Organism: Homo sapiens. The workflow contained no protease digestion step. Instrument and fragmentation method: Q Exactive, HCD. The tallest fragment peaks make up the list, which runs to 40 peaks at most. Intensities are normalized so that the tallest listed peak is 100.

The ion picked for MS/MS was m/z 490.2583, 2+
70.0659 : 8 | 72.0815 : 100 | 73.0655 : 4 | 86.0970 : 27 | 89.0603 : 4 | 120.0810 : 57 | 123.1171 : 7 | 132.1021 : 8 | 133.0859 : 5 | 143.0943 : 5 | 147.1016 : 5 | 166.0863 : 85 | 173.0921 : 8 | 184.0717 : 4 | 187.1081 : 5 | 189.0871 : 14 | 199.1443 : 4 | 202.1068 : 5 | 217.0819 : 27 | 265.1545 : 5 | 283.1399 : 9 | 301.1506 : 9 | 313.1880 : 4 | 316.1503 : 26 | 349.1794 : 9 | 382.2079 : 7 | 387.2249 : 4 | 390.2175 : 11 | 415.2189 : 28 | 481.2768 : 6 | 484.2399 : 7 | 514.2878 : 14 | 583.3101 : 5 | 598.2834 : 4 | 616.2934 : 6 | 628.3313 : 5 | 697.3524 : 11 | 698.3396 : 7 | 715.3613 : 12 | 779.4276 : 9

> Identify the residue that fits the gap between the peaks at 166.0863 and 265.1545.
The difference is 99.0682, which corresponds to valine (V), residue mass 99.0684.

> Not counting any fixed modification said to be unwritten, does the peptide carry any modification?
No, none.

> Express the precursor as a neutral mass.
978.502 Da, obtained as 2 × (m/z − 1.00728).

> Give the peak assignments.
* 166.0863 = y1
* 265.1545 = y2
* 217.0819 = b2
* 316.1503 = b3
* 415.2189 = b4
* 514.2878 = b5
* 628.3313 = b6
* 715.3613 = b7
* 697.3524 = b7-H2O
* 698.3396 = b7-NH3
* 189.0871 = a2
* 387.2249 = a4
* 187.1081 = int SV
* 199.1443 = int VV
* 283.1399 = int VNS-H2O
* 301.1506 = int VNS
* 313.1880 = int VVN
* 72.0815 = imm. V
* 120.0810 = imm. F

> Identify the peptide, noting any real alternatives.
SEVVVNSVF (prob. 99%)

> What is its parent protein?
Transmembrane protein 131-like (TMEM131L, A2VDJ0), residues 122 to 130.

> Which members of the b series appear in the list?
b2, b3, b4, b5, b6 and b7.

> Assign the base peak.
m/z 72.0815 is due to imm. V, that is, the immonium ion of valine.

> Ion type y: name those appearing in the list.
y1 and y2.